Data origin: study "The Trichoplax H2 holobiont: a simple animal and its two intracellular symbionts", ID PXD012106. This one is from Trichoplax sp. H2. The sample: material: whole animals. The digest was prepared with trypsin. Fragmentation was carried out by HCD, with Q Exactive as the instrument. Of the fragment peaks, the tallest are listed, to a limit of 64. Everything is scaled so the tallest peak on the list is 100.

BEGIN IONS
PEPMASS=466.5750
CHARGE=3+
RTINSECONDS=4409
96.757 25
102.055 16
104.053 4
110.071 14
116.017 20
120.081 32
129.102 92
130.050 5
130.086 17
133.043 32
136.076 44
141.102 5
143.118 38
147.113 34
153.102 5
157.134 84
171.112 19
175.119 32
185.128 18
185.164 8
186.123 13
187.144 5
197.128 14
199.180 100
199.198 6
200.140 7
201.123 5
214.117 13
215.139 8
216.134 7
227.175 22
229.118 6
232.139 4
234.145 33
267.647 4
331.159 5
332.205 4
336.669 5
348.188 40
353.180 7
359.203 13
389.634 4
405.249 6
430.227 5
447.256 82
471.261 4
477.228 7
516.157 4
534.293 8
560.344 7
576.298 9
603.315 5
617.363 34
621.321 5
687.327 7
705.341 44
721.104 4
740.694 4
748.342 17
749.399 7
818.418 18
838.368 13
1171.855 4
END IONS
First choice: KLYESC(cam)GIVNSK
Confidence: near certain
Next best: none in contention
Modified residues: carbamidomethylation on C6
Elemental formula: C60H100N16O20S
Monoisotopic mass: 1396.7021 Da
Cleavages seen: 9 of 11
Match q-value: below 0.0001
Measured neutral mass: 1396.703 Da
Order not fixed by the main ion series: K1-Y3
Fragment matches: {"y(1)": 147.11, "y(2)": 234.15, "y(3)": 348.19, "y(4)": 447.26, "y(5)": 560.34, "y(6)": 617.36, "b(3)": 405.25, "b(4)": 534.29, "b(4)^2+": 267.65, "b(5)": 621.32, "b(7)": 838.37, "y(1)-18": 129.10, "y(1)-17": 130.09, "y(2)-18": 216.13, "y(3)-17": 331.16, "y(4)-17": 430.23, "b(5)-18": 603.32, "immonium E": 102.06, "immonium C(cam)": 133.04, "immonium Y": 136.08}